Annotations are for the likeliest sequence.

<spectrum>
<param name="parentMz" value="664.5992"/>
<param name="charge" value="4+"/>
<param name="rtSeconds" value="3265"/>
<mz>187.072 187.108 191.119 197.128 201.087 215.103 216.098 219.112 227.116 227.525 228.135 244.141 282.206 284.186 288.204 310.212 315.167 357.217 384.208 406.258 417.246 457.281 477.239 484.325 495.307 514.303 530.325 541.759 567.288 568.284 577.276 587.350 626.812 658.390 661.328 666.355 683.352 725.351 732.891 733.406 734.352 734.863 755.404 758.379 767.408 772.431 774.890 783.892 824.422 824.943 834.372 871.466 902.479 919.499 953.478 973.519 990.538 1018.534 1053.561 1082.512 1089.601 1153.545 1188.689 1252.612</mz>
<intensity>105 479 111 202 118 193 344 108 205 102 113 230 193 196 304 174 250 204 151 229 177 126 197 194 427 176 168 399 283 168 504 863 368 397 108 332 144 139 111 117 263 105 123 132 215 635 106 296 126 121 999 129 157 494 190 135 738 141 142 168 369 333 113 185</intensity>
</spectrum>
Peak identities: internal-GE = 187.072, internal-VS = 187.108, internal-AF-CO = 191.119, internal-EA = 201.087, internal-SQ = 216.098, internal-AF = 219.112, b2-NH3+ = 227.116, internal-QV = 228.135, b2+ = 244.141, y2+ = 288.204, internal-VSQ = 315.167, b7++ = 384.208, y3+ = 417.246, b9++ = 477.239, y4+ = 530.325, b10++ = 541.759, b5+ = 567.288, b11++ = 577.276, y5+ = 587.350, b12++ = 626.812, y6+ = 658.390, b13-H2O++ = 661.328, b6+ = 666.355, b14-H2O++ = 725.351, b14++ = 734.352, y7-NH3+ = 755.404, b7+ = 767.408, y7+ = 772.431, b15-H2O++ = 774.890, b15++ = 783.892, b8+ = 824.422, y8-NH3+ = 902.479, y8+ = 919.499, b9+ = 953.478, y9-NH3+ = 973.519, y9+ = 990.538, b10+ = 1082.512, y10+ = 1089.601, b11+ = 1153.545, y11+ = 1188.689, b12+ = 1252.612
Suggested sequence: SRPPEVTGEEAVSQVVAFNAGLELR (confidence 0.99)
PTMs: none; Chemical formula: C115H187N33O39; Theoretical neutral mass: 2654.3664 Da; Share of listed intensity explained: 70%; Bond coverage: 19 of 24; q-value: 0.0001; Protein match: DUF481 domain-containing protein (MXAN_6090, Q1CZE8); Organism: Myxococcus xanthus; Neutral mass: 2654.368 Da; Residues whose order the peaks leave open: S1-R2, P3-E5, S13-Q14, L24-R25

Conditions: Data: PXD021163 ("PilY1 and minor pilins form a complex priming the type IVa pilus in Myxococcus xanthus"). Source organism: Myxococcus xanthus DK 1622. Sample conditions: strain: DK1622 derivative. The digesting enzyme was trypsin. The instrument in this experiment was Q Exactive.